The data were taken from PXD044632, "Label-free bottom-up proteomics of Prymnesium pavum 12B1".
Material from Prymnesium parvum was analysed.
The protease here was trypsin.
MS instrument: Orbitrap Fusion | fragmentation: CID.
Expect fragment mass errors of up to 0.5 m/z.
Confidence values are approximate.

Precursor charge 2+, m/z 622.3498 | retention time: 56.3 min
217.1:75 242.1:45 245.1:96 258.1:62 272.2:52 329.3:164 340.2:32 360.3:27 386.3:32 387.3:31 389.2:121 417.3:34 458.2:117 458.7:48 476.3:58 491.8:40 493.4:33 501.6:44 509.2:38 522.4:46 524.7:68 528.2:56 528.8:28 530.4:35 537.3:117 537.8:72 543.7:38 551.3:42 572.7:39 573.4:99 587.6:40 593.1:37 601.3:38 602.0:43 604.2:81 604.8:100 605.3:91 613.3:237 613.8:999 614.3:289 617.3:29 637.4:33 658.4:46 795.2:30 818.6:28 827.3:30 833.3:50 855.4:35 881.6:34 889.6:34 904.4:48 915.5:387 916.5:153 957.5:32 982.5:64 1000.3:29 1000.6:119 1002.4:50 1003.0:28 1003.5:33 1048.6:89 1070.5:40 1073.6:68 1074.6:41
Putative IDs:
- VAASPTQSLTLR (99%)
PTMs: none
Chemical formula: C53H94N16O18
Monoisotopic mass: 1242.6932 Da
Precursor error: -6.6 ppm
Bonds covered: 5 of 11
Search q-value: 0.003
Measured neutral mass: 1242.685 Da
Assignments: [(389.2, "y3"), (818.6, "y7"), (915.5, "y8"), (458.2, "y8^2+"), (1073.6, "y10"), (537.3, "y10^2+"), (242.1, "b3"), (329.3, "b4"), (855.4, "b9"), (509.2, "b6-H2O"), (637.4, "b7-H2O"), (613.8, "precursor-H2O^2+"), (614.3, "precursor-NH3^2+"), (916.5, "y8 isotope"), (1074.6, "y10 isotope")]